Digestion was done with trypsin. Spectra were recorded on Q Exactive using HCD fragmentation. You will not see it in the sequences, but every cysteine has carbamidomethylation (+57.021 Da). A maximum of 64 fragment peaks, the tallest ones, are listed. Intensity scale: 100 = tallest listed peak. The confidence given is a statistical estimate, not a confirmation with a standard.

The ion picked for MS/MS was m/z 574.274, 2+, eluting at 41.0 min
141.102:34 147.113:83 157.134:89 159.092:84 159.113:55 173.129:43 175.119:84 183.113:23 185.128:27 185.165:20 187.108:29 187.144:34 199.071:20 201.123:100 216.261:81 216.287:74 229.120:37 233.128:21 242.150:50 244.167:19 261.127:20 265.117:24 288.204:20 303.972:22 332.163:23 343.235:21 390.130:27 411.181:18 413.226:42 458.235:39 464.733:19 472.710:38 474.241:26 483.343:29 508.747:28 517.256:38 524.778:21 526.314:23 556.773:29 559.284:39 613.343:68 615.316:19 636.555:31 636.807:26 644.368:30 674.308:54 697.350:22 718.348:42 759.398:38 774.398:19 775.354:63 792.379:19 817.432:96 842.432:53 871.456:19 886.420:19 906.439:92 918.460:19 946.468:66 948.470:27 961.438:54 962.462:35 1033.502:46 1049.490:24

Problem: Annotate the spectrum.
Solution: Imm-W at 159.09; a2 at 159.11; y1 at 175.12; b2 at 187.11; y4 at 458.24; y8-NH3(2+) at 472.71; b4 at 474.24; y5 at 559.28; y6 at 674.31; y7 at 775.35; y8 at 961.44

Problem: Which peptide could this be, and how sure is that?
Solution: SVWTDTPADR [confident, 99%]

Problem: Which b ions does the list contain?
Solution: b2 and b4.

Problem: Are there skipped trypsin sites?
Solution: No site was missed.

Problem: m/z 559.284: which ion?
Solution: The ion at m/z 559.284 is y5, corresponding to the last 5 residues (TPADR), charge 1+.

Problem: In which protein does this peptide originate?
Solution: GPALPP motifs-containing protein 1 (GPALPP1, Q3ZBM6), residues 230 to 239; it is shared, with other genes numbering 1.